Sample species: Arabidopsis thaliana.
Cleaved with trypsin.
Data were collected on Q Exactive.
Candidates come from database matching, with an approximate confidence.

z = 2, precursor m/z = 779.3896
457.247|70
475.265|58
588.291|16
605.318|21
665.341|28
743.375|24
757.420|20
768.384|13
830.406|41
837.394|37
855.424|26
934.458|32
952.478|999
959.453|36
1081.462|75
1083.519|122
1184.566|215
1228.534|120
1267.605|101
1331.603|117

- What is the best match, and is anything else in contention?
  IIM[Oxidation]TMPSYTSLER, probability 99%

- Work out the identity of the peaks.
  y8 = 952.478; y10 = 1184.566; y9 = 1083.519; y11 = 1331.603; y11-CH4SO = 1267.605; b4-H2O = 457.247; b4 = 475.265; y8-H2O = 934.458; y7 = 855.424; b5-H2O = 588.291; y6 = 768.384

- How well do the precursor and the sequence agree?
  Calculated m/z: 779.3862; error: +4.4 ppm.

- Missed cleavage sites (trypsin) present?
  No.

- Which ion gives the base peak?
  mz=952.478; ion=y8; description=the last 8 residues (PSYTSLER), charge 1+